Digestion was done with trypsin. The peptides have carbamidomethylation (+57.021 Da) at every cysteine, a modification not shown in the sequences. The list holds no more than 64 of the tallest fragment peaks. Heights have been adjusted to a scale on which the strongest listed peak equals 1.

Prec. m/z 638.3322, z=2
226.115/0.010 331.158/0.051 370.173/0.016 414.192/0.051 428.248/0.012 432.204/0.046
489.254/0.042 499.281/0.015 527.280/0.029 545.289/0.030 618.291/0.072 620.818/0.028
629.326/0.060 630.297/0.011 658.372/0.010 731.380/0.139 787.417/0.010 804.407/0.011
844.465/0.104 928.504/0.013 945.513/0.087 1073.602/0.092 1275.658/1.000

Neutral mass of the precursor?
1274.650 Da, calculated as (m/z − 1.00728) × 2.

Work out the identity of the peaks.
489.254 (y3 +QWR); 618.291 (y4 +E); 731.380 (y5 +L); 844.465 (y6 +I); 945.513 (y7 +T); 1073.602 (y8 +K); 331.158 (b3 +SDK); 432.204 (b4 +T); 545.289 (b5 +I); 658.372 (b6 +L); 787.417 (b7 +E); 414.192 (b4-H2O); 527.280 (b5-H2O); 629.326 (parent-H2O++); 1275.658 (parent)

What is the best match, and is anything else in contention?
1. SDKTILEQWR | high

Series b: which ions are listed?
b3, b4, b5, b6 and b7.

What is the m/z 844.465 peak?
For m/z 844.465, the assignment is y6: the last 6 residues (ILEQWR), charge 1+.

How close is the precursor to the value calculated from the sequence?
With a calculated m/z of 638.3382, the error comes to -9.4 ppm.

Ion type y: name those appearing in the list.
y3, y4, y5, y6, y7 and y8.